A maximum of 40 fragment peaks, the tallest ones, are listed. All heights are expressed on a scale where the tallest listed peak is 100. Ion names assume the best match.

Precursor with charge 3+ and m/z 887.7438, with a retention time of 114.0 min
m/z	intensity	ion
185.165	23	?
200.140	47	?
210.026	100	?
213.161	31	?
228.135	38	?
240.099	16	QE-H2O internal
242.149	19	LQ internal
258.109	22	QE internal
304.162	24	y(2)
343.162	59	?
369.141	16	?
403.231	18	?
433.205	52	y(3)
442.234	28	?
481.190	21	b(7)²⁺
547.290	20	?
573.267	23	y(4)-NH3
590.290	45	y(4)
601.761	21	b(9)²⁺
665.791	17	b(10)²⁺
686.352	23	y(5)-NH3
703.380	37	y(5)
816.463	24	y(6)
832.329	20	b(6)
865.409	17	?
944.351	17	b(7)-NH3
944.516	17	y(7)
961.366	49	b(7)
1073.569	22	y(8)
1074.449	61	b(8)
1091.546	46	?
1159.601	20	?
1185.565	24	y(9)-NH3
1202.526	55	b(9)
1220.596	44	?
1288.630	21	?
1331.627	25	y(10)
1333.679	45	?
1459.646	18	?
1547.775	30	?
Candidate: QC[Carbamidomethyl]REEEELQQEEEQLLR[Deamidated]EER
Chance of being right: 0.90
Mods: carbamidomethylation on C2 and citrullination on R17
Calculated monoisotopic mass: 2660.1984 Da
Precursor error: +4.2 ppm
Share of listed intensity explained: 51%
Bonds covered: 12 of 19
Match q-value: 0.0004
From protein: Trichohyalin (TCHH, Q07283)
Position in protein: 1109-1128
Organism: Homo sapiens
Neutral mass: 2660.210 Da

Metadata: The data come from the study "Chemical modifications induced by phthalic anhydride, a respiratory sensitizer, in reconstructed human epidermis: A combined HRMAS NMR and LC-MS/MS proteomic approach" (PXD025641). This sample is of Homo sapiens origin. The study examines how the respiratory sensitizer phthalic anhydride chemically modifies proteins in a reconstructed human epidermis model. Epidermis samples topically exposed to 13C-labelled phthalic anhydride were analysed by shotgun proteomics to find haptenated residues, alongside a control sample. The sample: material: reconstructed human epidermis. The enzyme used for digestion was trypsin. Source instrument: Q Exactive HF.